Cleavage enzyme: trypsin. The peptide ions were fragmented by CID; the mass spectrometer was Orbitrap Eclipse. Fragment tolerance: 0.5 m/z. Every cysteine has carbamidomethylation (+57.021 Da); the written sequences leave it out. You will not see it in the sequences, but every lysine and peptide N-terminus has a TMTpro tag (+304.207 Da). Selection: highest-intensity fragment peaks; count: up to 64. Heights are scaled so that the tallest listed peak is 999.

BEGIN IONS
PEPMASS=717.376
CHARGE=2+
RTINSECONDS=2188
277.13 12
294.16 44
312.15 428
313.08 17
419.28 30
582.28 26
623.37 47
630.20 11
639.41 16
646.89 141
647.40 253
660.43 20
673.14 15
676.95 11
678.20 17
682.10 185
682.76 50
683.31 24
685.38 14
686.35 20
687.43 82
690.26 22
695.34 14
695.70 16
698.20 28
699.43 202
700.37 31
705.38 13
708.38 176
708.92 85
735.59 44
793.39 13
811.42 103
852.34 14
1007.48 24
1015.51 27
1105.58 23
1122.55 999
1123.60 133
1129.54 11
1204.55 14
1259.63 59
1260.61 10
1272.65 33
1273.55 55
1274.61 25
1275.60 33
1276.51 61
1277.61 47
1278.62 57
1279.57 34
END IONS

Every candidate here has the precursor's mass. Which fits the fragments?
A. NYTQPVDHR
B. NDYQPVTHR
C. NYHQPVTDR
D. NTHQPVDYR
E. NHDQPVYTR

A, sequence NYTQPVDHR. b and y ion matches: 12 for A, 6 for B, 7 for C, 5 for D and 4 for E.

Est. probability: 99%
Fragment assignments:
y2-H2O+: 294.16
y2+: 312.15
b1+: 419.28
b2+: 582.28
y5+: 623.37
parent-H2O++: 708.38
b4-H2O+: 793.39
b4+: 811.42
b6+: 1007.48
y8+: 1015.51
b7-NH3+: 1105.58
b7+: 1122.55
b7+ iso1: 1123.60
b8+: 1259.63
b8+ iso1: 1260.61